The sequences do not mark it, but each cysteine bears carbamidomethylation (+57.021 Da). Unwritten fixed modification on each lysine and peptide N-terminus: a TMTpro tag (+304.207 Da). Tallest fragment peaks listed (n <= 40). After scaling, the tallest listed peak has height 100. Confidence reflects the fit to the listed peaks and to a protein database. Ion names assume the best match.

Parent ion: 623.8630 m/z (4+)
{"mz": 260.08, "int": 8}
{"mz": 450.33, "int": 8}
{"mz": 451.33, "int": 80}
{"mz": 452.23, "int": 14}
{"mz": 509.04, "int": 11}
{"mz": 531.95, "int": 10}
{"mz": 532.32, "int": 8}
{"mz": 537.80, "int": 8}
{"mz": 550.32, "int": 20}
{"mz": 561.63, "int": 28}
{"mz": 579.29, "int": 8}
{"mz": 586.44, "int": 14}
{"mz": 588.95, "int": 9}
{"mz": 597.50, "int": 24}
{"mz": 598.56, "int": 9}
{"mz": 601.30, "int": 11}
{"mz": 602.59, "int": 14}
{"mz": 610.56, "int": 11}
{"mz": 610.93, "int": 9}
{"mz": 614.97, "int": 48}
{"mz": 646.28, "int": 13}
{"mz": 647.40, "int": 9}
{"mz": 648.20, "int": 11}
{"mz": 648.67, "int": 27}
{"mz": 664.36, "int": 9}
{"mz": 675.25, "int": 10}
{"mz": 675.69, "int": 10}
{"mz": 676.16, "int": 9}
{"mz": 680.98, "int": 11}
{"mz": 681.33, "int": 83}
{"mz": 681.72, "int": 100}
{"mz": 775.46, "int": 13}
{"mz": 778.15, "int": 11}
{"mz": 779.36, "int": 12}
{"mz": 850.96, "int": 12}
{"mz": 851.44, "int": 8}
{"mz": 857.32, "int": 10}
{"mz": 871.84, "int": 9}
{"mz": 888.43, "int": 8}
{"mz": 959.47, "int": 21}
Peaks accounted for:
451.33	y(1)+ +K
550.32	y(2)+ +V
664.36	y(3)+ +N
850.96	b(11)++
532.32	y(2)-H2O+
775.46	y(4)-NH3+
452.23	y(1)+ M+1
Candidates, best first:
1. KLCSVTGSTSAQNVK, probability 0.90
Intensity explained: 21%
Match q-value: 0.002
Order taken from the database: K1-A11

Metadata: This one is from Streptomyces formicae. Sample conditions: material: whole-cell biomass; medium: SFM agar; time: 5 days growth. Cleavage enzyme: trypsin. These are CID spectra acquired on Orbitrap Eclipse. Fragment masses are of low resolution, good to about 0.5 m/z.